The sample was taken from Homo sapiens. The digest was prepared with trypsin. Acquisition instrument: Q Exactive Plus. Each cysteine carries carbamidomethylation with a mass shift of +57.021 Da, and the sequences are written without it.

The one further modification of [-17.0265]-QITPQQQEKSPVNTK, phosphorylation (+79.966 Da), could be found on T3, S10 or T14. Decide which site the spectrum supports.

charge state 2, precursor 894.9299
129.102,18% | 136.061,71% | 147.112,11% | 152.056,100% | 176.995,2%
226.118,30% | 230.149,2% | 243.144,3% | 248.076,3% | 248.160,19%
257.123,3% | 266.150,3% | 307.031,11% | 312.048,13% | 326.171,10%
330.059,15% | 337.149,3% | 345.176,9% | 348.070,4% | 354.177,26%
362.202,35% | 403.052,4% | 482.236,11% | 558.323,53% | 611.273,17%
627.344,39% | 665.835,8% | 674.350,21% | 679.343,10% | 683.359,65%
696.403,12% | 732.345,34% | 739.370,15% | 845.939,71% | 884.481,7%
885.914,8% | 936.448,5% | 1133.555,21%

The site is S10, that is, [-17.0265]-QITPQQQEKS[+79.9663]PVNTK. A fit to y2 at 248.160, y3 at 362.202 and y5 at 558.323 is obtained with S10 and not with T14. The fragment evidence, b3 at 326.171, b6 at 679.343 and y12^2 at 732.345, agrees with S10 but not with T3.

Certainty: almost certain
Assigned peaks: 845.939 (precursor-98^2), 683.359 (y12-98^2), 558.323 (y5), 627.344 (y6-98), 362.202 (y3), 732.345 (y12^2), 226.118 (int(PQ)), 354.177 (int(PQQ)), 1133.555 (b10-98), 248.160 (y2), 129.102 (y1-18), 611.273 (y10-17^2), 739.370 (int(PQQQEK)), 482.236 (int(PQQQ)), 147.112 (y1), 326.171 (b3), 679.343 (b6), 345.176 (y3-17), 885.914 (precursor-18^2), 884.481 (y8-98), 936.448 (b8), 257.123 (int(QQ)), 230.149 (y2-18)